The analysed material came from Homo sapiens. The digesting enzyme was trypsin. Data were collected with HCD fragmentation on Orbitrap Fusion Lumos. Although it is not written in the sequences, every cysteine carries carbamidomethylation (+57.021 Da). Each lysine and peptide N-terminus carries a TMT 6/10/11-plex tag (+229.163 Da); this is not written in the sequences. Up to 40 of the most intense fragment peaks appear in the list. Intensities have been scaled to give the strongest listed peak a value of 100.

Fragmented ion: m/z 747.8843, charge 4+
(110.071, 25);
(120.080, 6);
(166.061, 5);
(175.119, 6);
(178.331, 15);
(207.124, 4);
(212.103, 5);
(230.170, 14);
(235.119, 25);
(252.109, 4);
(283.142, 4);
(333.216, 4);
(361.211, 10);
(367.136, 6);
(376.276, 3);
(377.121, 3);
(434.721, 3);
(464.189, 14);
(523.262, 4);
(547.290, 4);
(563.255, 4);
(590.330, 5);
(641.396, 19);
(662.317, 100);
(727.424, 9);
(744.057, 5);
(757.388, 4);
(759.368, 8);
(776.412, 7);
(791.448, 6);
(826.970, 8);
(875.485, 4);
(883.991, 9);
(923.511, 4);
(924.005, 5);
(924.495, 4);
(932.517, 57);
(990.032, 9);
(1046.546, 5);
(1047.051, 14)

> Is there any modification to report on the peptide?
No, none.

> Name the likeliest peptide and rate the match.
MWDPHNDPNAQGDAFKTLFVAR (high, 99%)

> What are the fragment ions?
110.071: immonium H, 120.080: immonium F, 175.119: y_1, 207.124: internal-PH-CO, 212.103: internal-PN, 230.170: intact tag, 235.119: internal-PH, 252.109: internal-HN, 283.142: internal-PNA, 333.216: a_1, 361.211: b_1, 367.136: internal-HND, 464.189: internal-DPHN, 547.290: b_2, 563.255: b_7(2+), 641.396: y_9(2+), 662.317: b_3, 727.424: y_11(2+), 744.057: y_18(3+), 759.368: b_4, 776.412: y_19(3+), 791.448: y_12(2+), 826.970: y_13(2+), 875.485: y_14-NH3(2+), 883.991: y_14(2+), 923.511: y_15-H2O(2+), 924.005: y_15-NH3(2+), 932.517: y_15(2+), 990.032: y_16(2+), 1047.051: y_17(2+)

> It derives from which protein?
U1 small nuclear ribonucleoprotein 70 kDa (SNRNP70, P08621), residues 88 to 109.

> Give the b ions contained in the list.
b1, b2, b3, b4 and b7.